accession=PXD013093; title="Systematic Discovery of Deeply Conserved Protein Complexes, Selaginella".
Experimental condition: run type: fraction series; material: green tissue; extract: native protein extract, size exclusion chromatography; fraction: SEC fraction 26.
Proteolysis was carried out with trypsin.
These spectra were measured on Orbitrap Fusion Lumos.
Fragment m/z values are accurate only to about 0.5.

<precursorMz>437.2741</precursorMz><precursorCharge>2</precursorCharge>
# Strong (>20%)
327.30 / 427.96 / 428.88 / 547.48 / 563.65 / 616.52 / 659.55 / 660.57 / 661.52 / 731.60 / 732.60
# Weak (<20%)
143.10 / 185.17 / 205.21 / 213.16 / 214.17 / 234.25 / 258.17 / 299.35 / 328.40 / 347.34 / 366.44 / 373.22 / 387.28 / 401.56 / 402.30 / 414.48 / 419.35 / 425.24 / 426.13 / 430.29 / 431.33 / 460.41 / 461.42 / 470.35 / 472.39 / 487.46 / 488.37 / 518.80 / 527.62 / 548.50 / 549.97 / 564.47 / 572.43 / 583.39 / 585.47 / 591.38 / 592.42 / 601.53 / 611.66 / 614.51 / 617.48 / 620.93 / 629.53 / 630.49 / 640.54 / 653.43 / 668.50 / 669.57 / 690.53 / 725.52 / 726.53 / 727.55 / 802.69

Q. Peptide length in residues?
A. It contains 9 residues.

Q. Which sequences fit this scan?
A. AAAISLLSK
Posterior probability: 99%

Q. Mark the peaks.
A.
143.10: b2
214.17: b3
234.25: y2
299.35: a4
327.30: b4
347.34: y3
366.44: y7²⁺
414.48: b5
427.96: prec-H2O²⁺
460.41: y4
547.48: y5
548.50: y5 isotope
640.54: b7
660.57: y6
661.52: y6 isotope
727.55: b8
731.60: y7
732.60: y7 isotope
802.69: y8

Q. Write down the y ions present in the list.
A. y2, y3, y4, y5, y6, y7 and y8.